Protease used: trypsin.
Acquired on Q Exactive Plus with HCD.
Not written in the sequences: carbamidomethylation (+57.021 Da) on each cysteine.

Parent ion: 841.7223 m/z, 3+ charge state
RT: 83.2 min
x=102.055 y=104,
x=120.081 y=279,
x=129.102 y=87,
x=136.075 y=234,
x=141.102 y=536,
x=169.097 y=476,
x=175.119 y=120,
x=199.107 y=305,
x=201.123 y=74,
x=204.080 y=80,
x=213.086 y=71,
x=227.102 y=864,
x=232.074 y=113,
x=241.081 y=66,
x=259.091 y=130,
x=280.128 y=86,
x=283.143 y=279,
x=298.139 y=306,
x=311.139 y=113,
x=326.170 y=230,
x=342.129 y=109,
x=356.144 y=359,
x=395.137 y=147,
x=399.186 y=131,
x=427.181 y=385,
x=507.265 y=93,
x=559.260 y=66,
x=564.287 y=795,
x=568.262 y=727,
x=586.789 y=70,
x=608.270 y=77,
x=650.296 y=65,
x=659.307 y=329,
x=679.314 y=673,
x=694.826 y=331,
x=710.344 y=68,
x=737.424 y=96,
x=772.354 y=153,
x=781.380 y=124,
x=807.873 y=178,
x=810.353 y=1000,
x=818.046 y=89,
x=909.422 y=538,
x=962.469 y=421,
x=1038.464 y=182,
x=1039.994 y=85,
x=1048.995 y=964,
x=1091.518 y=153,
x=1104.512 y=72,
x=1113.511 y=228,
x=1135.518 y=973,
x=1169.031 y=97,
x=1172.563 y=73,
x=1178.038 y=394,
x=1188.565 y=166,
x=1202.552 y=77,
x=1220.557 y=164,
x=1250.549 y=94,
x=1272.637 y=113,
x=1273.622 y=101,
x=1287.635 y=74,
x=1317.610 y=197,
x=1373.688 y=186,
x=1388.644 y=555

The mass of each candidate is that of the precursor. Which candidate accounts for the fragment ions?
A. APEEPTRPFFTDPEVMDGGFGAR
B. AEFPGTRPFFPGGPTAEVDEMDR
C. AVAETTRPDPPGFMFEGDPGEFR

Best fit: A
Matched b and y ions: 23 for A, 2 for B and 1 for C.

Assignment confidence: 99%
Assignments:
mz,ion
810.353,y8
1135.518,y11
1048.995,y19(2+)
227.102,PE internal
564.287,y6
568.262,y11(2+)
679.314,y7
1388.644,b12
909.422,y9
141.102,a2
169.097,b2
1178.038,y21(2+)
427.181,b4
356.144,PEE internal
694.826,b12(2+)
298.139,b3
199.107,PT internal
120.081,imm F
326.170,PEV internal
1113.511,y20(2+)
1038.464,y10
807.873,b14(2+)
399.186,a4
259.091,EE internal
781.380,b7
175.119,y1
342.129,DPE internal
102.055,imm E
1273.622,b11
1169.031,y21-H2O(2+)
1250.549,y12
507.265,y5
818.046,y22(3+)
280.128,b3-H2O
1039.994,y19-H2O(2+)
608.270,PFFTD internal
1172.563,b10
1104.512,y20-H2O(2+)
213.086,DP internal
586.789,b10(2+)
710.344,PEEPTR internal
559.260,y11-H2O(2+)
241.081,EE-H2O internal